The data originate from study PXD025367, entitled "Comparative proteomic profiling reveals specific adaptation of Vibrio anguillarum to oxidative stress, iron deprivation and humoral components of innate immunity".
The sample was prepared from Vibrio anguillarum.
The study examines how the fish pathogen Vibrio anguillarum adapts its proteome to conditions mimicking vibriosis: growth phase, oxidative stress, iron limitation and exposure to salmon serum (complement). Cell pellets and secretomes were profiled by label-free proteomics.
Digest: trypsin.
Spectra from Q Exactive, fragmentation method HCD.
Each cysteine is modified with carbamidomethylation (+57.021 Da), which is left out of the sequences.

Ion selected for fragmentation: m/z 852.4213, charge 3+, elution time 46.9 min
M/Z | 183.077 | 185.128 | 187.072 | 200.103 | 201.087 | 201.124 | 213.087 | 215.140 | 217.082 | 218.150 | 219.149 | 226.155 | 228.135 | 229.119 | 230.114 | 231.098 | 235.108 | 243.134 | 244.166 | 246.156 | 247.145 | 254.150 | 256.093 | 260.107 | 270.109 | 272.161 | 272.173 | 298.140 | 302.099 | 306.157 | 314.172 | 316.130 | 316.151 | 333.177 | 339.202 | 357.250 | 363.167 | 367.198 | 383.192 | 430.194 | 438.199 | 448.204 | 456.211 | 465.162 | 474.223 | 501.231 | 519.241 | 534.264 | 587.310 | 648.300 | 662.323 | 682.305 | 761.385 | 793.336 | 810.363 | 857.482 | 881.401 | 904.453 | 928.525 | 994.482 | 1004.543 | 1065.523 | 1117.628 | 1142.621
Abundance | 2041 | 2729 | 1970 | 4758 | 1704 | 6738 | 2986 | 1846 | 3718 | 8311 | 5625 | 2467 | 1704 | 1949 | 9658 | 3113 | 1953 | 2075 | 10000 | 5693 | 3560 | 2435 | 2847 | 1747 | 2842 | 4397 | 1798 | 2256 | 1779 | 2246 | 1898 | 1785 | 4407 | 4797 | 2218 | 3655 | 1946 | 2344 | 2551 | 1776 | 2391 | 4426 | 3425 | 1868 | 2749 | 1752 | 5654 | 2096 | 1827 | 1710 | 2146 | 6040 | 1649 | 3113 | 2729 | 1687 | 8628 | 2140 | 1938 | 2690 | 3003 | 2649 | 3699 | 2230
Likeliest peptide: IGTEWPAHLDQLEAIAQYADDAK
ID confidence: high, 90%
PTMs: none
Molecular formula: C114H171N29O38
Mass error: +3.2 ppm
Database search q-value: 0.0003
From protein: Alpha-1,4 glucan phosphorylase (DYL72_16435, A0A191W971)
Location: 491-513
Measured neutral mass: 2554.242 Da
Order taken from the database: I1-T3, E4-E13, A22-K23
Interpreted peaks: 244.166: a(3)+ | 881.401: y(8)+ | 218.150: y(2)+ | 201.124: y(2)-NH3+ | 682.305: y(6)+ | 519.241: y(5)+ | 333.177: y(3)+ | 200.103: AQ internal | 448.204: y(4)+ | 316.151: y(3)-NH3+ | 272.161: b(3)+ | 231.098: TE internal | 793.336: y(7)-NH3+ | 213.087: TE-H2O internal | 185.128: AI internal | 810.363: y(7)+ | 994.482: y(9)+ | 1065.523: y(10)+ | 383.192: b(4)-H2O+ | 254.150: b(3)-H2O+ | 306.157: PAH internal | 662.323: PAHLDQ internal | 534.264: PAHLD internal | 243.134: LE internal | 183.077: EA-H2O internal | 187.072: AD internal | 235.108: YA internal | 229.119: LD internal | 363.167: AQY internal | 314.172: LEA internal | 465.162: YADD internal | 215.140: LE-CO internal | 316.130: EW internal | 302.099: ADD internal | 430.194: y(4)-H2O+ | 501.231: y(5)-H2O+ | 201.087: EA internal